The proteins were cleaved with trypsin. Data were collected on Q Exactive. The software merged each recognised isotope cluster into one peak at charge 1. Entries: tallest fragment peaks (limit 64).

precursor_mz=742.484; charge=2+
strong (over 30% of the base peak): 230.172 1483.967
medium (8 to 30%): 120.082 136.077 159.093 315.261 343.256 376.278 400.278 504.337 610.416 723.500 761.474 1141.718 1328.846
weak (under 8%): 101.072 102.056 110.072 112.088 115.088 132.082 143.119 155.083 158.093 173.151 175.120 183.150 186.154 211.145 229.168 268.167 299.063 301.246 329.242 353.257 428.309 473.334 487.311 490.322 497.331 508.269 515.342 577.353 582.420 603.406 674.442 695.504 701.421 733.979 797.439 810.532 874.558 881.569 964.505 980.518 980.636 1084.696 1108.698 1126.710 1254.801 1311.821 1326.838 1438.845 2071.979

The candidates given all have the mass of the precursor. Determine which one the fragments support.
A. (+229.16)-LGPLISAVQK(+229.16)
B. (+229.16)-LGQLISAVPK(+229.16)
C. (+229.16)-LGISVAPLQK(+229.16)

Answer A: (+229.16)-LGPLISAVQK(+229.16).

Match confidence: near certain
Fragment ions: 101.072 [imm. Q], 230.172 [whole tag], 268.167 [internal GPL], 315.261 [a1], 343.256 [b1], 376.278 [y1], 400.278 [b2], 487.311 [y2-17], 497.331 [b3], 504.337 [y2], 582.420 [a4], 603.406 [y3], 610.416 [b4], 674.442 [y4], 695.504 [a5], 723.500 [b5], 733.979 [prec-17^2+], 761.474 [y5], 810.532 [b6], 874.558 [y6], 881.569 [b7], 980.636 [b8], 1084.696 [y8], 1108.698 [b9], 1141.718 [y9], 1483.967 [prec]